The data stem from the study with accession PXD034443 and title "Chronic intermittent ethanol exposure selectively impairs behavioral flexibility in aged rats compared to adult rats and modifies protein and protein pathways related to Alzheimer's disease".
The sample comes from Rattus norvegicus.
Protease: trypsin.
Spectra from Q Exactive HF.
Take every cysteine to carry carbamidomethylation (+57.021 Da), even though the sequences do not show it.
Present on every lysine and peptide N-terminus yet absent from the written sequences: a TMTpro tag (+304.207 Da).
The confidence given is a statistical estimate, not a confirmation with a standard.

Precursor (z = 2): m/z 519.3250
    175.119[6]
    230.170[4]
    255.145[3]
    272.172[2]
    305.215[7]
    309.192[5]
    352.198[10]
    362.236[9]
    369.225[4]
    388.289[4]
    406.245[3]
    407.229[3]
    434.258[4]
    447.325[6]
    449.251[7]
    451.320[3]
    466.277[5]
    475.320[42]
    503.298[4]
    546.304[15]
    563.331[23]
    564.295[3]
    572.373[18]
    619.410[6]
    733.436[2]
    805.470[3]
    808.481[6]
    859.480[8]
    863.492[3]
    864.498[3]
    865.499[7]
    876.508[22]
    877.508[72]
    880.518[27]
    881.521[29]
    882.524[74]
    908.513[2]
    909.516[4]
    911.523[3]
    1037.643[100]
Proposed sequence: GLPPPPR
Match confidence: 60%
Alternative assignments: GIPPPPR - 40%
The I/L forms fit the peaks equally well.
Measured neutral mass: 1036.635 Da
Ions assigned (top candidate):
- 175.12: y1
- 255.15: y2-NH3
- 272.17: y2
- 305.22: tag ion
- 352.20: y3-NH3
- 362.24: b1
- 369.23: y3
- 447.33: a2
- 449.25: y4-NH3
- 466.28: y4
- 475.32: b2
- 546.30: y5-NH3
- 563.33: y5
- 572.37: b3
- 1037.64: parent